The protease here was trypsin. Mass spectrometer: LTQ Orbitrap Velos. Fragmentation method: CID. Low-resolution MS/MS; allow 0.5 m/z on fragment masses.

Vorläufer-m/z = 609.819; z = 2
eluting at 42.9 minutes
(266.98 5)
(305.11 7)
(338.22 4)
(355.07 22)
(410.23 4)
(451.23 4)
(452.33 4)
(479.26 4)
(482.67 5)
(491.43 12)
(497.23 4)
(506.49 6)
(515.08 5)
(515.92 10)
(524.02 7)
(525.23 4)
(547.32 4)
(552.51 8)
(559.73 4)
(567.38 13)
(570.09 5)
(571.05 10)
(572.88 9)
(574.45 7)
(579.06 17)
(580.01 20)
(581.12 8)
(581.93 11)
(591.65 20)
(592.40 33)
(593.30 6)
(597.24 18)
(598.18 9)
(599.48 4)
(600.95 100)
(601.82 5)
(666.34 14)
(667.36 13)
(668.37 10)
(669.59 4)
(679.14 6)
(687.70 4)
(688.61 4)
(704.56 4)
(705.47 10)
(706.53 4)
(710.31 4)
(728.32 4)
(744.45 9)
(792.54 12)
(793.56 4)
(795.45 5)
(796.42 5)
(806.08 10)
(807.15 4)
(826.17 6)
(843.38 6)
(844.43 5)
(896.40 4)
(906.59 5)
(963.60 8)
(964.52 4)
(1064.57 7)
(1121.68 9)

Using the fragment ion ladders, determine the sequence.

Precursor m/z = 609.819, charge = 2+, neutral mass = 1217.623 Da.

The y series goes from the C-terminus, and its starting value is water plus a proton (19.018):
y 305.11: +286.09 = an open gap
y 491.43: +186.32 = possibly W, or A + D, or E + G, or S + V
y 592.40: +100.97 = T
y 705.47: +113.07 = L/I
y 792.54: +87.07 = S
y 906.59: +114.05 = N
y 963.60: +57.01 = G
y 1064.57: +100.97 = T
y 1121.68: +57.11 = G
Subtracting the last y ion from MH+: 96.95 = P

These steps get as far as PGTGNSLT{186.32}{286.09}, leaving the gaps open. Read L as L or I.

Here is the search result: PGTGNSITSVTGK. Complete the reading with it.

SV weighs 186.100, for the gap of 186.32.
TGK weighs 286.164, for the gap of 286.09.
Calculated mass 1217.625 Da; observed 1217.623 Da.

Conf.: 0.99
Peaks accounted for:
ion	m/z
y3	305.11
b5-NH3	410.23
y5	491.43
b6-NH3	497.23
y12-H2O++	552.51
y6-H2O	574.45
y6	592.40
y6 M+1	593.30
parent-H2O++	600.95
y7	705.47
y7 M+1	706.53
b8	728.32
y8	792.54
y8 M+1	793.56
y9	906.59
y10	963.60
y10 M+1	964.52
y11	1064.57
y12	1121.68